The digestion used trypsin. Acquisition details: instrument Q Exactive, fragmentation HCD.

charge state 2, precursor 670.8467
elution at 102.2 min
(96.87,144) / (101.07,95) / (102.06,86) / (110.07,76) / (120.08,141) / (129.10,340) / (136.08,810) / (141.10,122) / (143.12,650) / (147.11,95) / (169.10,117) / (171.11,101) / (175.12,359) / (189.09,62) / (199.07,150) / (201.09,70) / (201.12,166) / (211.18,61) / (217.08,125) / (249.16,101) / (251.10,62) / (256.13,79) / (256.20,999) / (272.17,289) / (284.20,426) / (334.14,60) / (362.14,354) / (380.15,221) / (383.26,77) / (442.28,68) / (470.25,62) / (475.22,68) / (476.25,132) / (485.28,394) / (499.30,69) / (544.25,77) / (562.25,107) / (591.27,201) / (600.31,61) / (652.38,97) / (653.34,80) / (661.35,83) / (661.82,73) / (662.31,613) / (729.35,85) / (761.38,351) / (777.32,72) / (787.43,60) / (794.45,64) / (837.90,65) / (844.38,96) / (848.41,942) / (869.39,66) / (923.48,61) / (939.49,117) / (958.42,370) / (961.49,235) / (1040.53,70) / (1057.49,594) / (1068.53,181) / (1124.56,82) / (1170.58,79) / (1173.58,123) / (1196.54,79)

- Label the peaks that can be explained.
  256.20 [a2+]; 143.12 [a1+]; 1057.49 [y9+]; 284.20 [b2+]; 485.28 [y4+]; 958.42 [y8+]; 175.12 [y1+]; 171.11 [b1+]; 844.38 [y7+]; 102.06 [Imm-E]; 729.35 [y6+]; 1170.58 [y10+]; 383.26 [b3+]; 600.31 [y5+]

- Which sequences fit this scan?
  - [Carbamidomethyl]-LLVNDEDPNVR [85%]

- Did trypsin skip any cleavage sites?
  No, none.

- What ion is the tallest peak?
  m/z 256.20 is assigned as a2+, that is, the first 2 residues (LL), charge 1+, minus CO.

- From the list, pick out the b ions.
  b1, b2 and b3.

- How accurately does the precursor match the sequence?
  The theoretical value, m/z 670.8439, yields a relative error of +4.2 ppm.